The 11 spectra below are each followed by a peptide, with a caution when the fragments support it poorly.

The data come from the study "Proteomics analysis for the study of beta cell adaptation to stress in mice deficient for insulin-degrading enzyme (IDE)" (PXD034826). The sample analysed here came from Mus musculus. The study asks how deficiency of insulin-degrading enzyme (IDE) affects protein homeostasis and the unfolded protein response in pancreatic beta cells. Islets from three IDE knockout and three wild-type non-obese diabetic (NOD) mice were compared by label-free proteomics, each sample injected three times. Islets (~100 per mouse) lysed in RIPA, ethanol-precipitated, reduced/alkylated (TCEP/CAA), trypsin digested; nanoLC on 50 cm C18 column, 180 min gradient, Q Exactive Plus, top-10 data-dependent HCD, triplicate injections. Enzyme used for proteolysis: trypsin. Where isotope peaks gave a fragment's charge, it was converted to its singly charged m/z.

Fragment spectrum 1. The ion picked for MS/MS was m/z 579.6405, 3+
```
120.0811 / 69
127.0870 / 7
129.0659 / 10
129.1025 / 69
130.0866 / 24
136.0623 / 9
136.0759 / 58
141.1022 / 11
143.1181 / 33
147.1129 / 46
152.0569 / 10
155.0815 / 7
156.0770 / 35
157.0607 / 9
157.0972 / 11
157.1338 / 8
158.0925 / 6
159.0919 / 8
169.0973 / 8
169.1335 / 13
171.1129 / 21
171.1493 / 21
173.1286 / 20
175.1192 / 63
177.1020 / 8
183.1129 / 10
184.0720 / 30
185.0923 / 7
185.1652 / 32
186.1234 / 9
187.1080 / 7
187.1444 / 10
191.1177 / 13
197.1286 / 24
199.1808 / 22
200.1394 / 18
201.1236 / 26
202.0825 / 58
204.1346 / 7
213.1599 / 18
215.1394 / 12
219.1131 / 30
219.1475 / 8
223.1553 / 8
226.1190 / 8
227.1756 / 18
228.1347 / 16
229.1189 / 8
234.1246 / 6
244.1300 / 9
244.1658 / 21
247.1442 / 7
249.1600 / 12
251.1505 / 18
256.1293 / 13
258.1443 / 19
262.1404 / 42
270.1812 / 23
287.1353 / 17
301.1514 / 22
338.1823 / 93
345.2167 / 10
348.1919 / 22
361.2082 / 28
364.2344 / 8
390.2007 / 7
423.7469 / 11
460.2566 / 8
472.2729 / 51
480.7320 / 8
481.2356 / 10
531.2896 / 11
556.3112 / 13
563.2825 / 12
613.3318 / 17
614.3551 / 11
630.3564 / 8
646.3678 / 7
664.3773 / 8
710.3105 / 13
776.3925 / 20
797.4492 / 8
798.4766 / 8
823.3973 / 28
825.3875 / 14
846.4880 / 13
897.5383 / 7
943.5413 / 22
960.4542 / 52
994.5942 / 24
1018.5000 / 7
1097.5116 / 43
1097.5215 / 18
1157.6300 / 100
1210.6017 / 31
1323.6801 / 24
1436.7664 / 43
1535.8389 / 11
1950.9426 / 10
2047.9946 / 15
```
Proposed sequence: [Carbamidomethyl]-SGVLIIHHLQEDYR
Confidence: more likely than not
Assignments: 175.1192 y1+ +R, 338.1823 y2+ +Y, 710.3105 y5+ +QED, 823.3973 y6+ +L, 960.4542 y7+ +H, 480.7320 y7++, 1097.5116 y8+ +H, 1210.6017 y9+ +I, 1323.6801 y10+ +I, 1436.7664 y11+ +L, 1535.8389 y12+ +V, 202.0825 b2+ +[Carbamidomethyl]-SG, 301.1514 b3+ +V, 158.0925 y1-NH3+, 184.0720 b2-H2O+, 270.1812 int(GVL), 364.2344 int(IIH), 136.0759 imm Y, 481.2356 y7++ 13C

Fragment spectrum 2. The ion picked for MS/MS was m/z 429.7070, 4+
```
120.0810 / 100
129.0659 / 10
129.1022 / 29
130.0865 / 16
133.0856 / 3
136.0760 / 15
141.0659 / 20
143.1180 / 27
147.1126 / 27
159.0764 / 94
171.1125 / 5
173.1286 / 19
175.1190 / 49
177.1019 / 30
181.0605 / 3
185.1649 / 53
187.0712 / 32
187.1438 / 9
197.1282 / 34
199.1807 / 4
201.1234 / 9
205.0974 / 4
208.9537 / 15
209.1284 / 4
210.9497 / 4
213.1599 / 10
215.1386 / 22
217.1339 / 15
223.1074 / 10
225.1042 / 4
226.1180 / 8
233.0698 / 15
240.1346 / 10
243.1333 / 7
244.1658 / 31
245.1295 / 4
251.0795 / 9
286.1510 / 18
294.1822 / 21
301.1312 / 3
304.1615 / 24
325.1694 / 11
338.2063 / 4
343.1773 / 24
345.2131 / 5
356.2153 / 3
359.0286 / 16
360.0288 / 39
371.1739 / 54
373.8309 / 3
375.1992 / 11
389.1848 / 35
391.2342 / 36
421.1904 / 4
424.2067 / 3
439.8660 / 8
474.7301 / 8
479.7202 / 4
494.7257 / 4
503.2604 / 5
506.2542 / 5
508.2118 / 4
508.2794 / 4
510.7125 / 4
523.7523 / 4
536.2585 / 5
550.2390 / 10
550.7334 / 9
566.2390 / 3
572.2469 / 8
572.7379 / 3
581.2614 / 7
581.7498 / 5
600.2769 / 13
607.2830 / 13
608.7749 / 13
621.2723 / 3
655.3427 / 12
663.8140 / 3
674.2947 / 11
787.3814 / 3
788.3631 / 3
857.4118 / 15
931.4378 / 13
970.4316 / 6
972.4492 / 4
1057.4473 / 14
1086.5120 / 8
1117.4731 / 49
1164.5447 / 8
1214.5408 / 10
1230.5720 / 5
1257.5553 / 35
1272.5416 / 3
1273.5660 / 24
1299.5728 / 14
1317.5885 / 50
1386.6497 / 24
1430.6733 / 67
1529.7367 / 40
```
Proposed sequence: no reliable match

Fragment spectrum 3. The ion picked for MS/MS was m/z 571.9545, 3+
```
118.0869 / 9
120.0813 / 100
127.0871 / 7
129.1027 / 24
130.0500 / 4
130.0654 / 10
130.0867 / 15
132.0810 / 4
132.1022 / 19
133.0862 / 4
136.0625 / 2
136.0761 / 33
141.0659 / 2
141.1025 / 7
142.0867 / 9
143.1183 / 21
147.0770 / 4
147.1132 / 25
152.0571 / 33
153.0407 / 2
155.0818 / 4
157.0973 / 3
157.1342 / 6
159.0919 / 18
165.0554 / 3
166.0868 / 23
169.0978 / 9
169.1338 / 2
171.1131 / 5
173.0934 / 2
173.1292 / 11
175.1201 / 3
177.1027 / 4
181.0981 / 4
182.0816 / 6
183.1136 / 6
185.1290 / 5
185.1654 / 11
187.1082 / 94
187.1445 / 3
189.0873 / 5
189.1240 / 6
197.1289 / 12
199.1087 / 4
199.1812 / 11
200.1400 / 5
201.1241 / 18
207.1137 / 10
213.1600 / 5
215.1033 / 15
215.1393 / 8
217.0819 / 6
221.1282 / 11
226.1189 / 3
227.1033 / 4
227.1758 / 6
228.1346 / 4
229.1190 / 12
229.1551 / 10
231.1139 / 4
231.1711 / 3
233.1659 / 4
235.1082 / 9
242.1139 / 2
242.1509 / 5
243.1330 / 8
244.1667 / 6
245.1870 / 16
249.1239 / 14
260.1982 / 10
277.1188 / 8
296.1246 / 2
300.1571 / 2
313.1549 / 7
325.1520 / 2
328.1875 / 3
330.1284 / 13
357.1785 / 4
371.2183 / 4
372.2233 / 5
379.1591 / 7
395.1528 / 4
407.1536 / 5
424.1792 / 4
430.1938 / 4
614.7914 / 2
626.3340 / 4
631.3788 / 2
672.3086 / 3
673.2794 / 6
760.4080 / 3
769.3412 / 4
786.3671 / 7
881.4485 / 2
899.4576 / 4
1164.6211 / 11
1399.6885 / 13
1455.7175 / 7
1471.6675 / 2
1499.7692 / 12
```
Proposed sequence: DVTFSPATIEEELIK, carrying a sodium ion in place of a proton (+21.982 Da) at an undetermined site
Confidence: less likely
Assignments: 147.1132 y1+ +K, 260.1982 y2+ +I, 187.1445 y3++ +L, 631.3788 y5+ +EE, 1164.6211 y10+, 626.3340 y11++ +S, 1499.7692 y13+ +TF, 215.1033 b2+ +DV, 129.1027 y1-H2O+, 130.0867 y1-NH3+, 187.1082 a2+, 357.1785 int(SPAT), 120.0813 imm F

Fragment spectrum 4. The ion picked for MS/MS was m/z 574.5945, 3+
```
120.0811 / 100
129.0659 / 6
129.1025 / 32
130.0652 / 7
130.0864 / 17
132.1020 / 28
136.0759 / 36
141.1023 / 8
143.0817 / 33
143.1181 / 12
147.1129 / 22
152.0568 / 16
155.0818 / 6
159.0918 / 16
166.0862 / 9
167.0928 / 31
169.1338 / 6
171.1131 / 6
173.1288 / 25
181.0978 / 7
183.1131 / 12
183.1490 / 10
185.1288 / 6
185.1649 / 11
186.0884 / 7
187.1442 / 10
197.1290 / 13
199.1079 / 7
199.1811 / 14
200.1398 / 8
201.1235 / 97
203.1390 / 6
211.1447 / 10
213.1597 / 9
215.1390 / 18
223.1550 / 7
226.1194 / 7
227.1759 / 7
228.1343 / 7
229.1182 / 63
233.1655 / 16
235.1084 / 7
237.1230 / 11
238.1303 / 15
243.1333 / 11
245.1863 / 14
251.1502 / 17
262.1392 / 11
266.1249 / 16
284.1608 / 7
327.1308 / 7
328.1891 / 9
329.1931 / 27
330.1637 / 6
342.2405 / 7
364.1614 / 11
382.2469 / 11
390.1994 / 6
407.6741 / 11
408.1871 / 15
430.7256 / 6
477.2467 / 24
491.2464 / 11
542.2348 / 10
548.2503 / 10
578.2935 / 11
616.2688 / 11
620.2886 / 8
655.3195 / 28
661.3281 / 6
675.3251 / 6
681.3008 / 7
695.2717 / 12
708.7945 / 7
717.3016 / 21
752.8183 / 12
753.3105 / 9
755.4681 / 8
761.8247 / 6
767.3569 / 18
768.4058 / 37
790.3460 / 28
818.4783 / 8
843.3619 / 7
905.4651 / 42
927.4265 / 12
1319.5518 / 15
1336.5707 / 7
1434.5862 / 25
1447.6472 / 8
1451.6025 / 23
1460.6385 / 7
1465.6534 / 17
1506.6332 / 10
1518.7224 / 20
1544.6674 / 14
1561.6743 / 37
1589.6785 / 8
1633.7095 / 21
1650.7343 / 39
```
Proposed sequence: AANSLEAFIFETQDK with a calcium ion in place of two protons (+37.947 Da); the site is not settled
Confidence: highly likely
Assignments: 147.1129 y1+ +K, 262.1392 y2+ +D, 390.1994 y3+ +Q, 491.2464 y4+ +T, 620.2886 y5+ +E, 767.3569 y6+ +F, 1465.6534 y12+, 790.3460 y13++ +N, 1650.7343 y14+ +A, 143.0817 b2+ +AA, 695.2717 b7+, 1460.6385 b13+, 129.1025 y1-H2O+, 130.0864 y1-NH3+, 237.1230 y4-H2O++, 681.3008 y11-NH3++, 1447.6472 y12-H2O+, 1561.6743 y13-H2O+, 1633.7095 y14-NH3+, 327.1308 b4-NH3+, 120.0811 imm F

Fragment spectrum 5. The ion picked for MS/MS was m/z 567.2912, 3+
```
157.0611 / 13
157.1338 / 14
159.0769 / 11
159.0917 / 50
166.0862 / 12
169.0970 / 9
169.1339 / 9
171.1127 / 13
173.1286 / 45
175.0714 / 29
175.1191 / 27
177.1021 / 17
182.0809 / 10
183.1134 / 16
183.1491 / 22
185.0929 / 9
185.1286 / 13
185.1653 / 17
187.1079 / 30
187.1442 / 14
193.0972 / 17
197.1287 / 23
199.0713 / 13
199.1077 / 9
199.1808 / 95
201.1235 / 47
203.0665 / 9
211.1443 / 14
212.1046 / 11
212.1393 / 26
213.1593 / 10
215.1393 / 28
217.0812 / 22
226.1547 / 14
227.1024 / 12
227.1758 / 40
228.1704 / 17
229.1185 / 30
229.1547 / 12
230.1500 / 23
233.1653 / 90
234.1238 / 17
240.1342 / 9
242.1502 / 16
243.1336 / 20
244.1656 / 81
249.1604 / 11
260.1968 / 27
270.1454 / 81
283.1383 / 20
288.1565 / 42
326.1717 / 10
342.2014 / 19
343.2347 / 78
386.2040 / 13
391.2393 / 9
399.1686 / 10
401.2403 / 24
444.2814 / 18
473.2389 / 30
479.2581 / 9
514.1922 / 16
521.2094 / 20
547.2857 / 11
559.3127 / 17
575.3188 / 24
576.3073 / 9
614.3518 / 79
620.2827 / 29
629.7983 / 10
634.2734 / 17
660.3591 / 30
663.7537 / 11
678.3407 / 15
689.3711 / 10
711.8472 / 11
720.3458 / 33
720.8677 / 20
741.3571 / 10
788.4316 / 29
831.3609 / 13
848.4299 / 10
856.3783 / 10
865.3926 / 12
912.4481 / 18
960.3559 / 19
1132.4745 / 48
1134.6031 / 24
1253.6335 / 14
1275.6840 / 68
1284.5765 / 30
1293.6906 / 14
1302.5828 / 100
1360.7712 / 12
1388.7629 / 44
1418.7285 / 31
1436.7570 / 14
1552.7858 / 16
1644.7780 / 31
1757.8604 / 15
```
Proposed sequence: FLWN[Deamidated]NHVVNPSFPK
Confidence: about even
Not ruled out: FLWNN[Deamidated]HVVNPSFPK, less likely
Assignments, taking the likeliest candidate: 244.1656 y2+ +PK, 391.2393 y3+ +F, 575.3188 y5+ +PS, 689.3711 y6+ +N, 788.4316 y7+ +V, 1253.6335 y11+, 720.3458 y12++ +W, 1552.7858 y13+ +L, 912.4481 b7+, 226.1547 y2-H2O+, 386.2040 y7-NH3++, 711.8472 y12-NH3++, 233.1653 a2+, 159.0917 imm W

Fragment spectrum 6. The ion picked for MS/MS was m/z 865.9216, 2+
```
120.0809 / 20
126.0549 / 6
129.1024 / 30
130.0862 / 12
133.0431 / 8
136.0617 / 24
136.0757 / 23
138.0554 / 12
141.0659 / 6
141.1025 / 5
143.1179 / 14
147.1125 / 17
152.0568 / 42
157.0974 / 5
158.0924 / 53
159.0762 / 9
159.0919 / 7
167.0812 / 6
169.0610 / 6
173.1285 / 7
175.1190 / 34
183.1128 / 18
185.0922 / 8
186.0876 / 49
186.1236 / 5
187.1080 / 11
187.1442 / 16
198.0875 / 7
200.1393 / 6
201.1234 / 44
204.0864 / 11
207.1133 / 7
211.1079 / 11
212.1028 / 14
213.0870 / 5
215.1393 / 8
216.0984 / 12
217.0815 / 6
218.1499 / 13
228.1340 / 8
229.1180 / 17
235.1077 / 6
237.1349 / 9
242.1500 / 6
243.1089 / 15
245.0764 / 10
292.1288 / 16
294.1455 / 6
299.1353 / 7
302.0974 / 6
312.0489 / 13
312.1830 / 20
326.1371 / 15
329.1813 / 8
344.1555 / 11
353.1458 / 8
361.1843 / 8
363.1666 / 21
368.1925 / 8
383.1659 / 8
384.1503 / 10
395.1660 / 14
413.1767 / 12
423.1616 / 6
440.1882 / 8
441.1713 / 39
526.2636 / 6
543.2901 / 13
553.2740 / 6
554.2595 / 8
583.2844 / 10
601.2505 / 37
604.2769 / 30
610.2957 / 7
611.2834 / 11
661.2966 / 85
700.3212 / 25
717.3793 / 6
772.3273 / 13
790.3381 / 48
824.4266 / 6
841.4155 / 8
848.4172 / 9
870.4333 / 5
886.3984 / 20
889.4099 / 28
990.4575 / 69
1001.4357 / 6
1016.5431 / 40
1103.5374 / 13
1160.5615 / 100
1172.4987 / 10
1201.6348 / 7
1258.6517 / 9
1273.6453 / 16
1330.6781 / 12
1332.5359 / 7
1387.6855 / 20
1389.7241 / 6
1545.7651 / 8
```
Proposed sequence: unidentified

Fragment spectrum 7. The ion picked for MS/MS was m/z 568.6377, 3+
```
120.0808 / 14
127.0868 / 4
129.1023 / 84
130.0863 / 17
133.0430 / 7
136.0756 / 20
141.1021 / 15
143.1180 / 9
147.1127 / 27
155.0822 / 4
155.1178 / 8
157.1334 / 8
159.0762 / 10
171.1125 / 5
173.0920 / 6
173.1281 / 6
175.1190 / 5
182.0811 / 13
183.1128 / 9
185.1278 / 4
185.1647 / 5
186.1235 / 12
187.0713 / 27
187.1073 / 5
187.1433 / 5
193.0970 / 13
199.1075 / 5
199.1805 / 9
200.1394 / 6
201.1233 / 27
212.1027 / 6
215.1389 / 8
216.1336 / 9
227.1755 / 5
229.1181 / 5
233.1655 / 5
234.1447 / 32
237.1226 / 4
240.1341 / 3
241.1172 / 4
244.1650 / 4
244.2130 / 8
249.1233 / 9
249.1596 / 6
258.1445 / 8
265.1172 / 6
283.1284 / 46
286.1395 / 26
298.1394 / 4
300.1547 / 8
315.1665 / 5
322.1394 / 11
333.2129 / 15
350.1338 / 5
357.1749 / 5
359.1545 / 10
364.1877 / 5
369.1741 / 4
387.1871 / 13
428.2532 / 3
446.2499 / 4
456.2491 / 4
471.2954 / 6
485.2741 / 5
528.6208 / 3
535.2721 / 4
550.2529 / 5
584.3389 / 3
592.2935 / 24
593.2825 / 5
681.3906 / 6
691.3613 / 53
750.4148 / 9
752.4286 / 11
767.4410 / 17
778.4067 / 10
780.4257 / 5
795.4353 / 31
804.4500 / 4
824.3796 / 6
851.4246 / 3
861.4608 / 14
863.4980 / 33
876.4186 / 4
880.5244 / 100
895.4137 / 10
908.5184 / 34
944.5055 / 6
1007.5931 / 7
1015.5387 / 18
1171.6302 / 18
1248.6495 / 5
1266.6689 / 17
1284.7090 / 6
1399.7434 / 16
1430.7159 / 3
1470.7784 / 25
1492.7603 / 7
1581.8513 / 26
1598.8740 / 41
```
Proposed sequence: unassigned

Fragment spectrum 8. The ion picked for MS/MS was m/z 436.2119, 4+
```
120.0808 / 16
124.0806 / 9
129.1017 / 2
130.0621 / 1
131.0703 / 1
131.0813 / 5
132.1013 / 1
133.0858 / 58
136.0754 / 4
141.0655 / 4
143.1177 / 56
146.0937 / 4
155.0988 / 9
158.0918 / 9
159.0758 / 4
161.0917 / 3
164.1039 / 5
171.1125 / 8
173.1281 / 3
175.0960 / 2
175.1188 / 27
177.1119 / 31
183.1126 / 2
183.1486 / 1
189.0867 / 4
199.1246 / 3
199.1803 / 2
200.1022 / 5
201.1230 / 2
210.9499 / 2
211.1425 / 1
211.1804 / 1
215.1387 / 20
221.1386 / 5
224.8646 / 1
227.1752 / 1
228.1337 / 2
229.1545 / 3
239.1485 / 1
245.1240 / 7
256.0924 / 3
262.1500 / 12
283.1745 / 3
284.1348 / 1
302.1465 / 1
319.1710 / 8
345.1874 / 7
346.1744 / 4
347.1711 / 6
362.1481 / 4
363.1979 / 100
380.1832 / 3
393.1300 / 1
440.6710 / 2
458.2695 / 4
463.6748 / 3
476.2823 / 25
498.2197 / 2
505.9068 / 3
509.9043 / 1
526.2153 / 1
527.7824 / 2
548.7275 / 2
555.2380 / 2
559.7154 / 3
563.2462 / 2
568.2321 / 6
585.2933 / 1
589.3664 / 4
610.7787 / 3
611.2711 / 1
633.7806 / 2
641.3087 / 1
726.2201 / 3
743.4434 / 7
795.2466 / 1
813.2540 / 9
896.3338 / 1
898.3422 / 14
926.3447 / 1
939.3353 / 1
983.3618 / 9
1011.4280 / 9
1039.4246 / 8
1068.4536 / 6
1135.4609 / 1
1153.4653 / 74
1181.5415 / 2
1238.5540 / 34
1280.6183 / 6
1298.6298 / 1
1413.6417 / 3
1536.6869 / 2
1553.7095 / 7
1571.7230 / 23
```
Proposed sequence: GLGTDEDSILNLLTSR + a calcium ion in place of two protons (+37.947 Da) (site open)
Confidence: highly likely
Assignments: 175.1188 y1+ +R, 262.1500 y2+ +S, 363.1979 y3+ +T, 476.2823 y4+ +L, 589.3664 y5+ +L, 585.2933 y10++, 1298.6298 y11+ +E, 1413.6417 y12+ +D, 1571.7230 y14+ +GT, 171.1125 b2+ +GL, 228.1337 b3+ +G, 726.2201 b7+, 813.2540 b8+ +S, 926.3447 b9+ +I, 1039.4246 b10+ +L, 1153.4653 b11+ +N, 158.0918 y1-NH3+, 245.1240 y2-NH3+, 345.1874 y3-H2O+, 346.1744 y3-NH3+, 458.2695 y4-H2O+, 1280.6183 y11-H2O+, 641.3087 y11-NH3++, 1553.7095 y14-H2O+, 555.2380 b6-H2O+, 795.2466 b8-H2O+, 1135.4609 b11-H2O+, 143.1177 a2+, 898.3422 a9+, 1011.4280 a10+, 131.0813 int(GT-CO), 141.0655 int(GT-H2O), 159.0758 int(GT), 161.0917 int(TS-CO), 173.1281 int(SI-CO), 183.1126 int(SI-H2O), 189.0867 int(TS), 199.1803 int(IL-CO), 201.1230 int(SI), 215.1387 int(LT), 227.1752 int(IL)

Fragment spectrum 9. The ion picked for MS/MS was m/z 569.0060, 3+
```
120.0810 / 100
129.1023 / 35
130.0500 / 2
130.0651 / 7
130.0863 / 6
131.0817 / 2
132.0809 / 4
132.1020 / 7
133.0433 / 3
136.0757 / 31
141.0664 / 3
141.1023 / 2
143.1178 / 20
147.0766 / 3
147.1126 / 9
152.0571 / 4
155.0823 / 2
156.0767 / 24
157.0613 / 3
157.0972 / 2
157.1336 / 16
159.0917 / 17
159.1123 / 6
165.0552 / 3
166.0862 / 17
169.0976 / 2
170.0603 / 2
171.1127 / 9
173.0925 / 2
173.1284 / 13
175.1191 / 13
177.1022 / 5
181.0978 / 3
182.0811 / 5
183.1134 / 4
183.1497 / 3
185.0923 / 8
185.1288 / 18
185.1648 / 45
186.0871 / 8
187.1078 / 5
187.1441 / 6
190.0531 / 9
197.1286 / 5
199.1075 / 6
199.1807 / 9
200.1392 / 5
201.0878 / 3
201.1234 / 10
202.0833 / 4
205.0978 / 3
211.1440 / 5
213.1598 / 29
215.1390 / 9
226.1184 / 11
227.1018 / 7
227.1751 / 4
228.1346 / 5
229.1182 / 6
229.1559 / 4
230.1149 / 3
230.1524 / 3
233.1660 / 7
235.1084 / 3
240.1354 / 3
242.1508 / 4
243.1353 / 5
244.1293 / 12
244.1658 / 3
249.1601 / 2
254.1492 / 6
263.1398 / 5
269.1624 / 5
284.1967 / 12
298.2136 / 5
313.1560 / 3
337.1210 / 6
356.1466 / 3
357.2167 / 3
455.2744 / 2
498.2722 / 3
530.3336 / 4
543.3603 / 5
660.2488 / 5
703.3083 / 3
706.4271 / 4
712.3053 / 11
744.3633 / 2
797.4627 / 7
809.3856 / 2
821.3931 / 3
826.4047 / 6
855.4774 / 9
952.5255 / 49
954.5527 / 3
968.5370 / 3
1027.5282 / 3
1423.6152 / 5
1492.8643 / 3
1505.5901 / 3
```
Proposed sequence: VLALLDKPPFLTQLH
Confidence: almost certain
Precursor error: -0.7 ppm
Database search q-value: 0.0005
Assignments: 156.0767 y1+ +H, 269.1624 y2+ +L, 498.2722 y4+ +TQ, 855.4774 y7+ +PFL, 952.5255 y8+ +P, 1492.8643 y13+, 213.1598 b2+ +VL, 284.1967 b3+ +A, 185.1648 a2+, 298.2136 int(LAL), 357.2167 int(LDK), 120.0810 imm F

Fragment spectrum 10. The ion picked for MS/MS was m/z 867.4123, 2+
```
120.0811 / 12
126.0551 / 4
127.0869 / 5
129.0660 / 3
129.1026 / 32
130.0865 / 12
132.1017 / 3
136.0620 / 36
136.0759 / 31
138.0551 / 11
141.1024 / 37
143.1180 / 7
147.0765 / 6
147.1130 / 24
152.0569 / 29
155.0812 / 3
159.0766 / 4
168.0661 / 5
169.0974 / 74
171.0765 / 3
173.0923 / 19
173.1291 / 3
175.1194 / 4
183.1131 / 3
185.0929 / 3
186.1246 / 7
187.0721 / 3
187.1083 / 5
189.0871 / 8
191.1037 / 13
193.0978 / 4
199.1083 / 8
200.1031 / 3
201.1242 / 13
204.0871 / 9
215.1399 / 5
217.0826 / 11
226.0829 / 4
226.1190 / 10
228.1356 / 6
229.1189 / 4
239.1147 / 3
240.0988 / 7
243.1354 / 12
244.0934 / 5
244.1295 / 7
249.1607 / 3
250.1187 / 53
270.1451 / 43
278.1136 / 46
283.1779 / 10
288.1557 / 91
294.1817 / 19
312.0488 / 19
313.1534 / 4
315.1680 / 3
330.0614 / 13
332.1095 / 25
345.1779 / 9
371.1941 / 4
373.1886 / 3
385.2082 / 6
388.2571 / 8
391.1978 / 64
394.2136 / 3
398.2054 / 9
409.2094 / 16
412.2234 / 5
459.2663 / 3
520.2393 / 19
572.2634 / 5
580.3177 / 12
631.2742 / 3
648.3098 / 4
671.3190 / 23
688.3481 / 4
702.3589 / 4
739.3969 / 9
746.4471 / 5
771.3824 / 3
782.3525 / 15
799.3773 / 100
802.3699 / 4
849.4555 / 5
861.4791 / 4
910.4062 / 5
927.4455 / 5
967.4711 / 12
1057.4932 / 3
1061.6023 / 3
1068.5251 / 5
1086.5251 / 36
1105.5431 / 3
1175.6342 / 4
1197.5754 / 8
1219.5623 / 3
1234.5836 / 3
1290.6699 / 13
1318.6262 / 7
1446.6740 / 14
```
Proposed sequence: NYLEQPGKEC[Carbamidomethyl]VQPAT
Confidence: almost certain
Precursor error: +0.6 ppm
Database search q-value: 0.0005
Assignments: 191.1037 y2+ +AT, 288.1557 y3+ +P, 1086.5251 y10+, 278.1136 b2+ +NY, 391.1978 b3+ +L, 520.2393 b4+ +E, 648.3098 b5+ +Q, 802.3699 b7+ +PG, 1219.5623 b10+ +KEC[Carbamidomethyl], 1318.6262 b11+ +V, 1446.6740 b12+ +Q, 173.0923 y2-H2O+, 270.1451 y3-H2O+, 398.2054 y4-H2O+, 1068.5251 y10-H2O+, 1197.5754 y11-NH3+, 373.1886 b3-H2O+, 631.2742 b5-NH3+, 799.3773 b14-NH3++, 250.1187 a2+, 127.0869 int(PG-CO), 141.1024 int(PA-CO), 155.0812 int(PG), 169.0974 int(PA), 186.1246 int(GK), 215.1399 int(LE-CO), 226.1190 int(QP), 228.1356 int(VQ), 243.1354 int(LE), 283.1779 int(PGK), 315.1680 int(GKE), 371.1941 int(LEQ), 671.3190 int(PGKEC[Carbamidomethyl]V), 136.0759 imm Y

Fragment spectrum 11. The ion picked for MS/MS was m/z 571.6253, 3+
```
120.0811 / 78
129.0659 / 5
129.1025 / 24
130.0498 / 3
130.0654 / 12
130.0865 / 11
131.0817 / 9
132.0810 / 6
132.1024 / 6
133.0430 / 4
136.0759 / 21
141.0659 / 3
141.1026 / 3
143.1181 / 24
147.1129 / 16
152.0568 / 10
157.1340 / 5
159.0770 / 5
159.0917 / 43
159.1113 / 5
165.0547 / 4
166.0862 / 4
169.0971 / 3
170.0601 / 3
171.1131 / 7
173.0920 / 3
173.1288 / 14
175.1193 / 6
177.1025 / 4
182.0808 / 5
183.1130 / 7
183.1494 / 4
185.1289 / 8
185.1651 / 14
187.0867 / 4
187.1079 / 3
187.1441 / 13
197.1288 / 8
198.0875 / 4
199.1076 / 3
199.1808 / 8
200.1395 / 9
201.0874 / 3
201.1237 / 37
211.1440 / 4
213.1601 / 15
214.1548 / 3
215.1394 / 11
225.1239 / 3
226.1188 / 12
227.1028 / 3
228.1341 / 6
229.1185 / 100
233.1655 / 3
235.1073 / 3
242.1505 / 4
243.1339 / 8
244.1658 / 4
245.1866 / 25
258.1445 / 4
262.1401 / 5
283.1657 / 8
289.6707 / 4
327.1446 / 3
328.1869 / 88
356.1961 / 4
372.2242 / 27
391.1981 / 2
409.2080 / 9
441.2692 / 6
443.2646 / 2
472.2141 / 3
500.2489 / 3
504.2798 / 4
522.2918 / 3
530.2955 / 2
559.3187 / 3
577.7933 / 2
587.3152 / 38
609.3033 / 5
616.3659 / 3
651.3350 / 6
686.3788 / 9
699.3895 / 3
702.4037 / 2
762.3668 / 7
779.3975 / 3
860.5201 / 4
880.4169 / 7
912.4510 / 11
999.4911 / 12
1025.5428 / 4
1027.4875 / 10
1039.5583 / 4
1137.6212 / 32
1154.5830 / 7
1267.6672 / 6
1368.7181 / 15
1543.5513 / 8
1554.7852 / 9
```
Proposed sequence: none found